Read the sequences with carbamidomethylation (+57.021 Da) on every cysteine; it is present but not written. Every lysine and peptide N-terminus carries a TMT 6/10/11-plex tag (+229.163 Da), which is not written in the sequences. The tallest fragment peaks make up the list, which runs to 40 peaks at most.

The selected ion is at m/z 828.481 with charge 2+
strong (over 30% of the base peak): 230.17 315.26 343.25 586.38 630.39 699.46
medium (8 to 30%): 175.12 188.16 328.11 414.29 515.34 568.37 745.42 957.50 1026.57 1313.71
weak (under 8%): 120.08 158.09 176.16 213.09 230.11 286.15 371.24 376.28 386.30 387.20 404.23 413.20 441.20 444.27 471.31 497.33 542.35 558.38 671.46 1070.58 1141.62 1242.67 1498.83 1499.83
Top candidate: IATALPDDIITQR
Assignment confidence: firm, 99%
Next best: none found
PTMs: only the fixed ones; Chemical formula: C70[13C]4H127N18[15N]O23; Calculated monoisotopic mass: 1654.9457 Da; Intensity explained: 90%; Backbone bonds with an ion: 9 of 12; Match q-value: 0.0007; Protein match: DnaJ homolog subfamily C member 1 (Dnajc1, Q61712); Residues whose order the peaks leave open: P6-D7, T11-Q12
Fragment annotation:
175.12 y1
404.23 y3
630.39 y5
745.42 y6
957.50 y8
1070.58 y9
1141.62 y10
1242.67 y11
1313.71 y12
343.25 b1
414.29 b2
515.34 b3
586.38 b4
699.46 b5
1026.57 b8
158.09 y1-NH3
286.15 y2-NH3
387.20 y3-NH3
497.33 b3-H2O
568.37 b4-H2O
315.26 a1
386.30 a2
558.38 a4
671.46 a5
213.09 int. PD
230.11 int. TQ
328.11 int. PDD
441.20 int. LPDD
230.17 cleaved tag

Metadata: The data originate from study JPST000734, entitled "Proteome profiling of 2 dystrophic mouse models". Derived from Mus musculus. The sample: strain: C57BL/6 background; material: tibialis anterior muscle; health: mixed: healthy and Duchenne muscular dystrophy models; time: 16 weeks of age; multiplexed genotypes: wild type, mdx, mdx52 (3 mice each); fraction: IEF fraction 28. Proteolytic enzyme: trypsin. Instrument: Q Exactive, HCD.